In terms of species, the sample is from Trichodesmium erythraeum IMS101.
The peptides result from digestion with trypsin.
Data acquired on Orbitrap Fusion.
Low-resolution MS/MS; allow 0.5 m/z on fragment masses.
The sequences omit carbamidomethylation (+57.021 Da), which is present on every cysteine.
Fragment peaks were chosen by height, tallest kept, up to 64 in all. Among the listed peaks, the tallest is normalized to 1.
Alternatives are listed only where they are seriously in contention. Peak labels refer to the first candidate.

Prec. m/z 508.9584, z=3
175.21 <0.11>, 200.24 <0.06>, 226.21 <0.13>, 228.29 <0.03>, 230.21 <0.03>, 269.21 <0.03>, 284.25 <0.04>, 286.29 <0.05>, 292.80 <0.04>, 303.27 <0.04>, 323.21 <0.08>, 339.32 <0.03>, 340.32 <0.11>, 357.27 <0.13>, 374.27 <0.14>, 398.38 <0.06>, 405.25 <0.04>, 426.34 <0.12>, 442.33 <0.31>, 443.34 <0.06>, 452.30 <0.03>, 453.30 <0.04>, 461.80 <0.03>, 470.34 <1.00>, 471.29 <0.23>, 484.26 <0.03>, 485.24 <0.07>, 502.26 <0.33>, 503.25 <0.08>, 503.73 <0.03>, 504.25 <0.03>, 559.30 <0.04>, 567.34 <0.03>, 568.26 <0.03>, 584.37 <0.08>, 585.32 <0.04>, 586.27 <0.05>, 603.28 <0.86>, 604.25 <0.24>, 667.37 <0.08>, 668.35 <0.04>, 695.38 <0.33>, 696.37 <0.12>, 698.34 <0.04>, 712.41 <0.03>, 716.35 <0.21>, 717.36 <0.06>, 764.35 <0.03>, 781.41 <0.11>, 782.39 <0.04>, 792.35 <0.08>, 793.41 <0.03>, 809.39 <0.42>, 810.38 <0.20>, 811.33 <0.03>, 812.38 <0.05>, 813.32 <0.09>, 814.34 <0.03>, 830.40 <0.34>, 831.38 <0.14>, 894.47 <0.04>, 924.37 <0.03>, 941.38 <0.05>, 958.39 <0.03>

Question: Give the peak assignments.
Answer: {"175.21": "y(1)", "303.27": "y(2)", "357.27": "b(3)", "374.27": "y(3)", "405.25": "b(7) 2+", "442.33": "a(4)", "452.30": "b(4)-H2O", "461.80": "b(8) 2+", "470.34": "b(4)", "471.29": "b(4) iso1", "484.26": "y(4)-H2O", "485.24": "y(4)-NH3", "502.26": "y(4)", "503.25": "y(4) iso1", "567.34": "b(5)", "586.27": "y(5)-NH3", "603.28": "y(5)", "604.25": "y(5) iso1", "695.38": "b(6)", "696.37": "b(6) iso1", "698.34": "y(6)-H2O", "716.35": "y(6)", "717.36": "y(6) iso1", "781.41": "a(7)", "809.39": "b(7)", "810.38": "b(7) iso1", "812.38": "y(7)-H2O", "830.40": "y(7)", "831.38": "y(7) iso1", "958.39": "y(8)"}

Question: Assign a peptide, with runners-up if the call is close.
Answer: RVTLPQNLTQAQR
Match probability: 0.99

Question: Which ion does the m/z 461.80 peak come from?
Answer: m/z 461.80: b(8) 2+, the first 8 residues (RVTLPQNL), charge 2+.

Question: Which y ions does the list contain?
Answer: y1, y2, y3, y4, y5, y6, y7 and y8.

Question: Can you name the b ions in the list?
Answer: b3, b4, b5, b6, b7 and b8.

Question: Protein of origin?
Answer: 6-phosphogluconate dehydrogenase, decarboxylating (Tery_1834, Q114I4), residues 435 to 447.